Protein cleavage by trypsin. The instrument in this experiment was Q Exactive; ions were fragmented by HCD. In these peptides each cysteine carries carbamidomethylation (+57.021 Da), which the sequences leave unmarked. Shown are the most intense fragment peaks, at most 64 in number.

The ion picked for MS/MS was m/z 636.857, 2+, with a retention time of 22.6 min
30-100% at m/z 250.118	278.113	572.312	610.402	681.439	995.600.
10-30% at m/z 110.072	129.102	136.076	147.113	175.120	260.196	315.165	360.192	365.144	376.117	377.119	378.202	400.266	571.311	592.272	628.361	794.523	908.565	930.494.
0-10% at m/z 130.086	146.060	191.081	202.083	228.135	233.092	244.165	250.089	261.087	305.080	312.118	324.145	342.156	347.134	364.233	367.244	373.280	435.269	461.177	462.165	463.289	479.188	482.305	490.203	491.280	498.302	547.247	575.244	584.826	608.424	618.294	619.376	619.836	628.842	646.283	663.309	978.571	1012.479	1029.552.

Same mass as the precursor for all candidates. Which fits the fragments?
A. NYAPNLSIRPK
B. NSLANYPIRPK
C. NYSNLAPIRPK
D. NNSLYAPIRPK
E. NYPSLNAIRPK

Choose C, NYSNLAPIRPK. Per candidate, the matched b and y ions number 7 for A, 8 for B, 15 for C, 8 for D and 7 for E.

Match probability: 99%
Fragment assignments:
129.102  y1-H2O
130.086  y1-NH3
136.076  immonium Y
147.113  y1
202.083  internal SN
228.135  internal NL
244.165  y2
250.118  a2
261.087  b2-NH3
278.113  b2
315.165  internal SNL
347.134  b3-H2O
365.144  b3
367.244  internal PIR
400.266  y3
461.177  b4-H2O
462.165  b4-NH3
479.188  b4
498.302  y9^2
575.244  b5-NH3
592.272  b5
610.402  y5
646.283  b6-NH3
663.309  b6
681.439  y6
794.523  y7
908.565  y8
978.571  y9-NH3
995.600  y9
1029.552  b9